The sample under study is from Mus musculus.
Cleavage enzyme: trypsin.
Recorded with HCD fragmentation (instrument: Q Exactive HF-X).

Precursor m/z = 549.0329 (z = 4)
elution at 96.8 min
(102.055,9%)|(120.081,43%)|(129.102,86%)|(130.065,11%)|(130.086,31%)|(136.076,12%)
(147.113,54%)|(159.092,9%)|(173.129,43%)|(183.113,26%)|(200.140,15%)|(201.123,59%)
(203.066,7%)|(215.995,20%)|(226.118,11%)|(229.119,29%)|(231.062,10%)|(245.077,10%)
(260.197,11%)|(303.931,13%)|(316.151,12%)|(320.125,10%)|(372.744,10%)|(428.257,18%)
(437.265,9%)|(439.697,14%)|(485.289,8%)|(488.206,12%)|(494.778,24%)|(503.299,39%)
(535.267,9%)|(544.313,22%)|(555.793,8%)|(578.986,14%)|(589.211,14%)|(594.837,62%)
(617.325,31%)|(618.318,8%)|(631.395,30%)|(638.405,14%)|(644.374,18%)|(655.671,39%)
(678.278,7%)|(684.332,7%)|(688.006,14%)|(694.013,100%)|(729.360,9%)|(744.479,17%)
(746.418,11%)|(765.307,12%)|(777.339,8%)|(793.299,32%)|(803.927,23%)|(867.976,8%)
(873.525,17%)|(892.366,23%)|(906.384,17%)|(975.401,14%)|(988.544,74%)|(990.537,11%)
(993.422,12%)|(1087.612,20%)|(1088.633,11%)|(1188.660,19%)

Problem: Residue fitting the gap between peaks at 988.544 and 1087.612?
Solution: Subtraction gives 99.068, which matches the residue mass of valine (V) (99.068).

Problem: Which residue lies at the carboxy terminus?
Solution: Lysine (K)

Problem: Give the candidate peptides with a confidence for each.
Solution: IDDDKDGFVTVDELKGWIK
Confidence in the match: 0.99

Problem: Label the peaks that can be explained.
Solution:
m/z 102.055: Imm-E
m/z 120.081: Imm-F
m/z 129.102: y1-18
m/z 130.086: y1-17
m/z 147.113: y1
m/z 159.092: Imm-W
m/z 201.123: a2
m/z 203.066: internal DD-28
m/z 229.119: b2
m/z 231.062: internal DD
m/z 245.077: internal DE
m/z 260.197: y2
m/z 316.151: a3
m/z 320.125: internal DGF
m/z 372.744: y6(2+)
m/z 428.257: y7-18(2+)
m/z 437.265: y7(2+)
m/z 485.289: y4-18
m/z 494.778: y8(2+)
m/z 503.299: y4
m/z 544.313: y9(2+)
m/z 578.986: y15(3+)
m/z 594.837: y10(2+)
m/z 617.325: y16(3+)
m/z 631.395: y5
m/z 644.374: y11(2+)
m/z 655.671: y17(3+)
m/z 694.013: y18(3+)
m/z 744.479: y6
m/z 746.418: y13(2+)
m/z 803.927: y14(2+)
m/z 867.976: y15(2+)
m/z 873.525: y7
m/z 906.384: b8
m/z 988.544: y8
m/z 1087.612: y9
m/z 1188.660: y10

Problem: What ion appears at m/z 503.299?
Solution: m/z: 503.299 | Ion: y4 | Description: the last 4 residues (GWIK), charge 1+

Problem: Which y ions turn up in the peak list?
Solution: y1, y2, y4, y5, y6, y7, y8, y9, y10, y11, y13, y14, y15, y16, y17 and y18.

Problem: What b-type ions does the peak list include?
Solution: b2 and b8.